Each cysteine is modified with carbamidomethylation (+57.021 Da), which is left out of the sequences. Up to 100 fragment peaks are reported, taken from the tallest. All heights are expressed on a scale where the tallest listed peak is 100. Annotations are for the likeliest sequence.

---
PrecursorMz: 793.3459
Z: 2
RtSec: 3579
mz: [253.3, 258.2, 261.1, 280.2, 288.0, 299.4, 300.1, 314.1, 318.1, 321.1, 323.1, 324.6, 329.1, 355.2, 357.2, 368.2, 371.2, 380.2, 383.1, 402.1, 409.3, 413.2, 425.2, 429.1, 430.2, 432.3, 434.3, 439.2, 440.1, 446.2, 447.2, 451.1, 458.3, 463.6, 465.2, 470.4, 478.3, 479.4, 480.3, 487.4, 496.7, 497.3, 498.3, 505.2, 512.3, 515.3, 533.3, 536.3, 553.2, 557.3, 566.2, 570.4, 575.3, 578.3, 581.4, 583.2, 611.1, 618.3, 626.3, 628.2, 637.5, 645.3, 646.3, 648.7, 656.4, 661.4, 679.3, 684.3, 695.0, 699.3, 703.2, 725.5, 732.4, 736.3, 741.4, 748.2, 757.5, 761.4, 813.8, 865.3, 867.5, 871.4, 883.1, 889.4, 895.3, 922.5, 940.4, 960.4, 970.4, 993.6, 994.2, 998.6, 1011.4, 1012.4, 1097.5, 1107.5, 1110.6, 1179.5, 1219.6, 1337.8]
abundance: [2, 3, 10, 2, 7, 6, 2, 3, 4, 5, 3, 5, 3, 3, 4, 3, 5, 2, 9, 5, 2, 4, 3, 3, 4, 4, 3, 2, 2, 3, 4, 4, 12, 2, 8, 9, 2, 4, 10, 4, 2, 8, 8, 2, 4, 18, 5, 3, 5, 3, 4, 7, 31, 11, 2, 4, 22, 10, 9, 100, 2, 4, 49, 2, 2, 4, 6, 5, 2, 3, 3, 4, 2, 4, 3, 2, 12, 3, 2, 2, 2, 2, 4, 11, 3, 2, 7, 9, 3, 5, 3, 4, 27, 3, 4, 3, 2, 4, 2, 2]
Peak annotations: 258.2: y2-H2O; 288.0: b2; 357.2: b3-H2O; 478.3: y4; 497.3: b10-H2O++; 557.3: y5-H2O; 575.3: y5; 626.3: b5; 628.2: y6-H2O; 646.3: y6; 679.3: b6-H2O; 703.2: y7; 865.3: b8-H2O; 871.4: y9-H2O; 889.4: y9; 940.4: b9; 960.4: y10; 1011.4: b10; 1012.4: b10 13C; 1097.5: y11; 1179.5: b12
Likeliest peptide: [+42.0106]-MNSNHADAGAPAMEK
How sure: very high
Mods: acetylation on the N-terminus | Chemical formula: C63H100N20O24S2 | Calculated monoisotopic mass: 1584.6661 Da | Bonds covered: 9 of 14 | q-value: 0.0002

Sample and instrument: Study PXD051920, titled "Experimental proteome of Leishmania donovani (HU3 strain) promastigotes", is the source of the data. Taxonomy: Leishmania donovani. Mid-log promastigotes lysed in SDS/urea buffer; S-Trap trypsin digestion or short-run SDS-PAGE in-gel digestion with trypsin or chymotrypsin; C18 desalting; nanoLC (180 min gradient, C18) on LTQ-Orbitrap Velos Pro, top-20 DDA with dynamic exclusion. The sample: strain: HU3; material: promastigote cells; time: mid-logarithmic growth phase; medium: RPMI with 10% fetal bovine serum and hemin. The enzyme used for digestion was trypsin. Acquisition instrument: LTQ Orbitrap Velos. Fragments were measured at unit resolution, so match them within 0.5 m/z.